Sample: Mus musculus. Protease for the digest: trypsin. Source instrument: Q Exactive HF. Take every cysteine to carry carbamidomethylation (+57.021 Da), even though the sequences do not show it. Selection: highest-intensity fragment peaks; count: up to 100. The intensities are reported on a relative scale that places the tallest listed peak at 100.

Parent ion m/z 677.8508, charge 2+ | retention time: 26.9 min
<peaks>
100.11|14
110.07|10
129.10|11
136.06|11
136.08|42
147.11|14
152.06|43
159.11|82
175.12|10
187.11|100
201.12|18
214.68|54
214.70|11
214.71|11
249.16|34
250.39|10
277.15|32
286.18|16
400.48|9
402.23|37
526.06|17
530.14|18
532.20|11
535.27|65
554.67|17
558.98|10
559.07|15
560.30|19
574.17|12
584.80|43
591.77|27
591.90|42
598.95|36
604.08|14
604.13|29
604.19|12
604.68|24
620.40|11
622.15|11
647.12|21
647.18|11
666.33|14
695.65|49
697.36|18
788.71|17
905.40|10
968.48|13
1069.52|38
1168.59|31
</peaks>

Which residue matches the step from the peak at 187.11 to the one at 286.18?
Gap of 99.07 observed, consistent with residue mass 99.07 for valine (V).

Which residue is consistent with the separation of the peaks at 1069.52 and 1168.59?
A gap of 99.07 fits valine (V), residue mass 99.07.

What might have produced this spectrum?
SVVTGDVHGTPGTK
Certainty: 0.99
Other contenders: nothing close

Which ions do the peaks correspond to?
147.11 (y1) | 402.23 (y4) | 560.30 (y6) | 697.36 (y7) | 968.48 (y10) | 1069.52 (y11) | 535.27 (y11^2) | 1168.59 (y12) | 584.80 (y12^2) | 187.11 (b2) | 286.18 (b3) | 129.10 (y1-H2O) | 159.11 (a2) | 110.07 (immonium H)

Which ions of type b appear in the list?
b2 and b3.

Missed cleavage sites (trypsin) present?
It has none.